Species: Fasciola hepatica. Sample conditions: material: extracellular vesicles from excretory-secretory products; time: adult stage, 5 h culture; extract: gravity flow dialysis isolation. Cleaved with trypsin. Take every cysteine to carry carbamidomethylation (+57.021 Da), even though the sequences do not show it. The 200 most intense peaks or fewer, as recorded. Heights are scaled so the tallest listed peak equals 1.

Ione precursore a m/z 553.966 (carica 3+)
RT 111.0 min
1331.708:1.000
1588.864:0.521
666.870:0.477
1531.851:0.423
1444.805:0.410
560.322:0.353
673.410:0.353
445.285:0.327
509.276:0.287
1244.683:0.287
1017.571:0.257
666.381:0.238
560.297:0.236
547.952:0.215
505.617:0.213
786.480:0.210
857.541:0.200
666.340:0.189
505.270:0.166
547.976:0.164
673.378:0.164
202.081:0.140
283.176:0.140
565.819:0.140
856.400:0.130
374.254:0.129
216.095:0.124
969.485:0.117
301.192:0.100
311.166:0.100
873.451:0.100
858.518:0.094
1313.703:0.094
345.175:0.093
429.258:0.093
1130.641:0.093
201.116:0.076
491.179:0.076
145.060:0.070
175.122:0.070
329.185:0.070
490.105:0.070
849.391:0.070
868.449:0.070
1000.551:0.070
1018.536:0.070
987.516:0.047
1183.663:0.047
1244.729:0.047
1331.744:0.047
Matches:
* AGSLSNLCALIDAAKR, probability 99%
Mods: only the fixed ones
Elemental formula: C69H122N22O23S
Calculated mass: 1658.8774 Da
Matched intensity: 66%
From protein: non-specific serine/threonine protein kinase (D915_006992, A0A4E0R5J1)
Protein positions: 461-476
Protein's organism: Fasciola hepatica
Precursor neutral mass: 1658.876 Da
Residues whose order the peaks leave open: A14-K15
Peak assignments:
| m/z | ion |
|---|---|
| 1331.71 | y12 |
| 1588.86 | y15 |
| 1531.85 | y14 |
| 1444.81 | y13 |
| 560.32 | y5 |
| 673.41 | y6 |
| 445.29 | y4 |
| 509.28 | y9^2 |
| 1244.68 | y11 |
| 1017.57 | y9 |
| 547.95 | prec-H2O^3 |
| 786.48 | y7 |
| 857.54 | y8 |
| 565.82 | y10^2 |
| 856.40 | b9-H2O |
| 374.25 | y3 |
| 216.10 | b3 |
| 969.49 | b10-H2O |
| 311.17 | b4-H2O |
| 1313.70 | y12-H2O |
| 429.26 | y8^2 |
| 1130.64 | y10 |
| 175.12 | y1 |
| 329.19 | b4 |
| 1000.55 | y9-NH3 |
| 987.52 | b10 |